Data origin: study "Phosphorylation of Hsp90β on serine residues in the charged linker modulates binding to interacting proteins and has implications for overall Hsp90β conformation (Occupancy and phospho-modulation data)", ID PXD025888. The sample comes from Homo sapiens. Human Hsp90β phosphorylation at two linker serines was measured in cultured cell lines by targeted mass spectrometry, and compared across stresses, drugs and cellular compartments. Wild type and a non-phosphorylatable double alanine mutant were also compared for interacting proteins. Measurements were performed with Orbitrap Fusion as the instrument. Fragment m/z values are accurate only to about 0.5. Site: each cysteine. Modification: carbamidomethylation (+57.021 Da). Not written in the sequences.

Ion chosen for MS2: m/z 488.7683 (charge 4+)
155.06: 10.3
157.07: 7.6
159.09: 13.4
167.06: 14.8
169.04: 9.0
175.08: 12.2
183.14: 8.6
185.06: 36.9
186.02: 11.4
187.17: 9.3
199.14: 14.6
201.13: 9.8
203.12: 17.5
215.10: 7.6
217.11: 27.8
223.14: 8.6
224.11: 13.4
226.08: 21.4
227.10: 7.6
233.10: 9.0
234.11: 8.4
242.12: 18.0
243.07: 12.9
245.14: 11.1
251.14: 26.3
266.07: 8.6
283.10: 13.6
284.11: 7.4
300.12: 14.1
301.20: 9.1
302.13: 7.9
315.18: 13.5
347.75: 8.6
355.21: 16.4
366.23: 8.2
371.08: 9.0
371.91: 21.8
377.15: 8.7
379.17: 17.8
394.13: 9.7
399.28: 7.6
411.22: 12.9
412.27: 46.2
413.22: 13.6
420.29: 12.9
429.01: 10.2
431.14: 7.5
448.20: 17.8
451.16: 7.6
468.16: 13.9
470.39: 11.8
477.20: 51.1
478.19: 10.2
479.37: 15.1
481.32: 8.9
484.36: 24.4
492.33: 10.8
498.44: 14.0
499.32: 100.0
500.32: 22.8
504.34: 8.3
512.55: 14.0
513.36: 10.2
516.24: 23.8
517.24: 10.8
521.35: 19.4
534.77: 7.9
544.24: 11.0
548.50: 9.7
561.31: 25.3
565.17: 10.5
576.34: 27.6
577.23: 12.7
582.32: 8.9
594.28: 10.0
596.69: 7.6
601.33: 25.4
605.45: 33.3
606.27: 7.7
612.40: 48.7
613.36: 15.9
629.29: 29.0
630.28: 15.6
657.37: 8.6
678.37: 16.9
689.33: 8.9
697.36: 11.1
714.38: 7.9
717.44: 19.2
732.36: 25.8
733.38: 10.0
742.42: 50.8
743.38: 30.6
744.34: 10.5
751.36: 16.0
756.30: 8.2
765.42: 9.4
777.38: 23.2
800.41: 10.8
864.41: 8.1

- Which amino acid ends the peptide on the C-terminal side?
  Arginine [R].

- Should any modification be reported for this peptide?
  Yes, it bears a heavy SILAC label on R18.

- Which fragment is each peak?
  y1-H2O = 167.06, y1 = 185.06, a2 = 223.14, y2-H2O = 224.11, b2-H2O = 233.10, y2 = 242.12, b2 = 251.14, b5 2+ = 315.18, y3 = 355.21, b3 = 379.17, y4 = 412.27, y4 isotope = 413.22, y5 = 499.32, y5 isotope = 500.32, b4 = 516.24, b4 isotope = 517.24, b11 2+ = 605.45, y6 = 612.40, y6 isotope = 613.36, b5 = 629.29, b5 isotope = 630.28, a6 = 714.38, b6 = 742.42, y7 = 743.38, y7 isotope = 744.34, y8 = 800.41

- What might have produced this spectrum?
  1. IHQHILPQGQGMLSGIGR[Label:13C(6)15N(4)]	99%

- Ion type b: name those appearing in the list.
  b2, b3, b4, b5, b6 and b11.

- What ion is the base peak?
  The ion y5 gives the peak at m/z 499.32; it corresponds to the last 5 residues (SGIGR), charge 1+.

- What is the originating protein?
  Nuclear pore complex protein Nup133 (NUP133, Q8WUM0), residues 240 to 257.

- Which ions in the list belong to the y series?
  y1, y2, y3, y4, y5, y6, y7 and y8.